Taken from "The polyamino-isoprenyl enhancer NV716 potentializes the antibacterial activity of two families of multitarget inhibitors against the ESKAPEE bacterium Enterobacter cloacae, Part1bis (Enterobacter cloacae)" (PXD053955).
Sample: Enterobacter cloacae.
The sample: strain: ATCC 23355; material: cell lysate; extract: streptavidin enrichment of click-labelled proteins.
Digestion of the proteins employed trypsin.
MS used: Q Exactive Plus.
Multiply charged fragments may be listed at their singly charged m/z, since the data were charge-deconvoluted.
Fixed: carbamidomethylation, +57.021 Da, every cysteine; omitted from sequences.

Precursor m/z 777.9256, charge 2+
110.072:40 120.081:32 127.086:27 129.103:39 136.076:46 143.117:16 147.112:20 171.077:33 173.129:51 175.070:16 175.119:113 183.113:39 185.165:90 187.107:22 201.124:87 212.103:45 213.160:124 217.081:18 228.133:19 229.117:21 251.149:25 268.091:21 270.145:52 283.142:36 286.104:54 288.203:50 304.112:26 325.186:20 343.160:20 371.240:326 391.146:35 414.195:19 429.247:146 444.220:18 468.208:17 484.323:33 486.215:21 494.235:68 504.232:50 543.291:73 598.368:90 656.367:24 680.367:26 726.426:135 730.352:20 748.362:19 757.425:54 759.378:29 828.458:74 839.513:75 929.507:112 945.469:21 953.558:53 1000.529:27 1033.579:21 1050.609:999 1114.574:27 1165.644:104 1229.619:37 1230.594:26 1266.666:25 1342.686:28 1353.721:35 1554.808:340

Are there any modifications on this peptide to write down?
No.

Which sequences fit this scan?
- VLLDNATATINPGQK - 99%

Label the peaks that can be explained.
429.247 → y4
213.160 → b2
929.507 → y9
185.165 → a2
828.458 → y8
543.291 → y5
757.425 → y7
129.103 → y1-H2O
1229.619 → y12
1342.686 → y13
1114.574 → y11
1000.529 → y10
656.367 → y6
147.112 → y1
Probable second peptide in the scan: LSSTDPNLQNIPVR, charge 2, m/z 777.42; its peaks: y1 175.119, b2 201.124, y3 371.240, y4 484.323, b5 504.232, y5 598.368, y6 726.426, y7 839.513, y8 953.558, y9 1050.609, y12 1353.721